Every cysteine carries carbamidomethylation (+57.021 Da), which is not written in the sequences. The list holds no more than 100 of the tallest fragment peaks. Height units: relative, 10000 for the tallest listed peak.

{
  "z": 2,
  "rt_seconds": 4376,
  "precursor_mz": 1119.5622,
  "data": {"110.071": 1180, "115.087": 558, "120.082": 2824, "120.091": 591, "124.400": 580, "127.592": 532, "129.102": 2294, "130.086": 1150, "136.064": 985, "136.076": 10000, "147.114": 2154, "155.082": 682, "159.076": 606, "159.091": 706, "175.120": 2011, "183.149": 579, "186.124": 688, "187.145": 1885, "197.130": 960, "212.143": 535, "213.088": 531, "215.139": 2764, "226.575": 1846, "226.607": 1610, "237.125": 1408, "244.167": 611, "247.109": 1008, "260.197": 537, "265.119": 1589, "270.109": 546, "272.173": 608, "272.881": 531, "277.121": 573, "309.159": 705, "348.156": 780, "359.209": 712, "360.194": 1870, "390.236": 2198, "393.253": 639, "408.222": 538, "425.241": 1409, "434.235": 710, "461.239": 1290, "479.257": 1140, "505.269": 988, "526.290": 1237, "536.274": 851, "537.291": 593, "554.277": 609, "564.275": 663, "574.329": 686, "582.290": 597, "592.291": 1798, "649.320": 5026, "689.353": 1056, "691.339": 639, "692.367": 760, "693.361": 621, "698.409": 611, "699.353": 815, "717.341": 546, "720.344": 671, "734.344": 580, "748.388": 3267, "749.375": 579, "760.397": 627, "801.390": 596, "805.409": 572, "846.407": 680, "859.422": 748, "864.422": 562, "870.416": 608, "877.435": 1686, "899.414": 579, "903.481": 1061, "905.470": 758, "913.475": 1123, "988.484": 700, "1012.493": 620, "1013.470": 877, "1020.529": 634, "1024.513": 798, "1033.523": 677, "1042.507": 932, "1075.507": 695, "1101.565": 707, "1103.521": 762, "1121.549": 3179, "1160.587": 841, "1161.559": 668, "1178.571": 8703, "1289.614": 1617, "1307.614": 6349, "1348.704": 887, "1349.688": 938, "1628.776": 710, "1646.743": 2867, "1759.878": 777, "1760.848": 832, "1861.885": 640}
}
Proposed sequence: not identified

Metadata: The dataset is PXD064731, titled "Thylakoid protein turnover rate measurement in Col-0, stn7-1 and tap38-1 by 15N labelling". The biological material was derived from Arabidopsis thaliana. The study asks how state transitions affect thylakoid protein turnover in Arabidopsis. In vivo 15N labelling was used to measure turnover rates in wild type Col-0 and in stn7-1 and tap38-1 knockout mutants, which are locked in State I and State II respectively. Only two wild-type runs, at labelling time points T0 and T1, are present here. Thylakoid proteins reduced (TCEP), alkylated (iodoacetamide), trypsin in-solution digest, C18 desalting; nano-LC (Ultimate 3000, PepMap C18) on Orbitrap Exploris 240 with a long acetonitrile gradient; 15N metabolic labelling for turnover. The sample: strain: Col-0; genotype: wild type; treatment: 15N metabolic labelling. The digestion used trypsin. Spectra were recorded on Orbitrap Exploris 240 using HCD fragmentation.